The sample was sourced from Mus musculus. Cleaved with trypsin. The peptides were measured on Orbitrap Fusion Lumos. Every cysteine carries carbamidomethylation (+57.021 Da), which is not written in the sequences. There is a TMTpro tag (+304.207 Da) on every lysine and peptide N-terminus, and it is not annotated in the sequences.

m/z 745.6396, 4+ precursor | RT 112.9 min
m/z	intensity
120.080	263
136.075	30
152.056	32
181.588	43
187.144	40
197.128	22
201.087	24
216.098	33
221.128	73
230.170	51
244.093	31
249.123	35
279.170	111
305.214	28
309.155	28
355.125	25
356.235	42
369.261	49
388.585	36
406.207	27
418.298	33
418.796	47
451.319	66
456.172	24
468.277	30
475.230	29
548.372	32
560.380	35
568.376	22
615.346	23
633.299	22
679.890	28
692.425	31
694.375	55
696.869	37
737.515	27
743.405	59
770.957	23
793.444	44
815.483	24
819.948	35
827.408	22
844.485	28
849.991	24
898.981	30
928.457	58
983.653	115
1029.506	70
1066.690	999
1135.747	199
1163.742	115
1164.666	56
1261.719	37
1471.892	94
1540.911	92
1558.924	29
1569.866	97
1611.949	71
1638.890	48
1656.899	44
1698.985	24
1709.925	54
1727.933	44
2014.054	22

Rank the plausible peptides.
KVFT[+79.9663]PPPNSASQAGDAETLTFI
ID confidence: 0.99

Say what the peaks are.
120.080 (imm. F); 201.087 (int(AE)); 216.098 (int(SQ)); 221.128 (int(TF-CO)); 244.093 (int(AGD)); 249.123 (int(TF)); 279.170 (y2); 305.214 (intact tag); 309.155 (int(PPN)); 369.261 (b1++); 406.207 (int(PPPN)); 418.796 (b2++); 679.890 (b6++); 737.515 (b1); 815.483 (b10-H3PO4++); 819.948 (b9-H2O++); 898.981 (b11-H2O++); 983.653 (b3); 1066.690 (b4-H3PO4); 1163.742 (b5-H3PO4); 1164.666 (b4); 1261.719 (b5); 1471.892 (b8-H3PO4); 1558.924 (b9-H3PO4); 1569.866 (b8); 1638.890 (b9-H2O); 1656.899 (b9); 1709.925 (b10-H2O); 1727.933 (b10); 2014.054 (b13)

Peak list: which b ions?
b1, b2, b3, b4, b5, b6, b8, b9, b10 and b13.

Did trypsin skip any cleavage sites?
Yes, 1; the enzyme did not cut after K1.

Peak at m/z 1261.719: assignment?
Ion: b5. m/z: 1261.719. Corresponds to the first 5 residues (KVFTP), charge 1+.

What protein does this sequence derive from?
Intraflagellar transport protein 46 homolog (Ift46, Q9DB07), residues 280 to 301.